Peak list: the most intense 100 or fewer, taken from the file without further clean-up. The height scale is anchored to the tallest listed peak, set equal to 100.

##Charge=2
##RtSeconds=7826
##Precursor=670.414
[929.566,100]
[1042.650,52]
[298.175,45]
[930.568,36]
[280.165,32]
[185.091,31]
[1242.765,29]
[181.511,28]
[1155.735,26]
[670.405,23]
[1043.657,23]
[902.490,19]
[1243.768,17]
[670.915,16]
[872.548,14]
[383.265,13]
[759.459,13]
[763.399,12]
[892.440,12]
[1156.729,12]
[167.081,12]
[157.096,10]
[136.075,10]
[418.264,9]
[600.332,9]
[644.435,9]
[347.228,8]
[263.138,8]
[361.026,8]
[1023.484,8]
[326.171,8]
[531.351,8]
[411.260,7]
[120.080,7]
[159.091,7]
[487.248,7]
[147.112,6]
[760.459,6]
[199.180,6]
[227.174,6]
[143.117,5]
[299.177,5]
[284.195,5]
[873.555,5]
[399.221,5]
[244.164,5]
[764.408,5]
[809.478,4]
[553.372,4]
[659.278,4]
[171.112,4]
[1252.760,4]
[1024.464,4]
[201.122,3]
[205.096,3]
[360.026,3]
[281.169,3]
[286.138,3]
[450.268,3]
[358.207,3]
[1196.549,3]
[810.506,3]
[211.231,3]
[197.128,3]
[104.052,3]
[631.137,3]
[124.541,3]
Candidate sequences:
#1 PSLLGLDLLASLK [high, 99%]
Matched intensity: 71%
Backbone bonds with an ion: 11 of 12
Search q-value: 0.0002
Taxon: Homo sapiens
Measured neutral mass: 1338.813 Da
Stretches of unproven order: S11-L12
Interpreted peaks:
m/z 929.566: y_9
m/z 1042.650: y_10
m/z 298.175: b_3
m/z 930.568: y_9 13C
m/z 280.165: b_3-H2O
m/z 185.091: b_2
m/z 1242.765: y_12
m/z 1155.735: y_11
m/z 1043.657: y_10 13C
m/z 1243.768: y_12 13C
m/z 872.548: y_8
m/z 383.265: a_4
m/z 759.459: y_7
m/z 1156.729: y_11 13C
m/z 167.081: b_2-H2O
m/z 157.096: a_2
m/z 418.264: y_4
m/z 644.435: y_6
m/z 347.228: y_3
m/z 531.351: y_5
m/z 411.260: b_4
m/z 147.112: y_1
m/z 760.459: y_7 13C
m/z 199.180: int. LL-CO
m/z 227.174: int. LL
m/z 143.117: int. LG-CO
m/z 299.177: b_3 13C
m/z 284.195: int. LLG
m/z 873.555: y_8 13C
m/z 399.221: int. LGLD
m/z 809.478: b_8
m/z 171.112: int. LG
m/z 201.122: int. SL
m/z 281.169: b_3-H2O 13C
m/z 286.138: int. GLD
m/z 450.268: b_5-H2O

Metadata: Sample organism: Homo sapiens. Digestion was done with trypsin. The instrument used was Orbitrap Eclipse.